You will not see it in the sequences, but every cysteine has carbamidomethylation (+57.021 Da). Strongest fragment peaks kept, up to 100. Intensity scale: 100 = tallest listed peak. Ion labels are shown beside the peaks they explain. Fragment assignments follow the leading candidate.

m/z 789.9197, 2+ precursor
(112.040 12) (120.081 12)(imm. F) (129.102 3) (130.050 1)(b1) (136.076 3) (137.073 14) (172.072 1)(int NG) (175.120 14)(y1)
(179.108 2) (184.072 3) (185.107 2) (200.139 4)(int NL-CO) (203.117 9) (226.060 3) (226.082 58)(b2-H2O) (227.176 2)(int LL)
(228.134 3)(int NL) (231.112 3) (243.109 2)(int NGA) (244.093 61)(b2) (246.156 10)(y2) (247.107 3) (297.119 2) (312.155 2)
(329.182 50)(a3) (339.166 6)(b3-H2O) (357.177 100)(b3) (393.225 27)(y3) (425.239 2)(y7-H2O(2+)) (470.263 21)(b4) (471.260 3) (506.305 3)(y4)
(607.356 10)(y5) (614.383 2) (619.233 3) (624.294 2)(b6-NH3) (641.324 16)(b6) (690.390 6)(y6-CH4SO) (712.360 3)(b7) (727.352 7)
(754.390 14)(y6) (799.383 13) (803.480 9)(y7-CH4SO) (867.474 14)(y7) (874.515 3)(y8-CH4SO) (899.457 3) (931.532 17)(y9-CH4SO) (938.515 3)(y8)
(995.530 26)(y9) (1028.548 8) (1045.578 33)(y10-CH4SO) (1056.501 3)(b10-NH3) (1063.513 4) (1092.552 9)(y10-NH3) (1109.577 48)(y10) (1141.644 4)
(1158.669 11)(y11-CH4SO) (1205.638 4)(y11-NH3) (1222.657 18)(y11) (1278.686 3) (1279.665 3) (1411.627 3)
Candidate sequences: {"(+42.01)-SNLLNGAIM(+15.99)TIFAR": 0.99}
Modifications: acetylation on the N-terminus and oxidation on M9
Precursor error: +0.8 ppm
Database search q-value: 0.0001
Protein: Ftr1_plasma membrane iron permease (THAPSDRAFT_268009, B8BQL6)
Location: 2-15
Neutral mass: 1577.825 Da

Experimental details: Recorded for this sample: organism: Thalassiosira pseudonana; strain: CCMP1335; material: whole cells; treatment: zinc added (no cobalt); time: log phase; medium: EDTA-buffered trace metal seawater medium. The sample was digested using trypsin. Instrument = Q Exactive.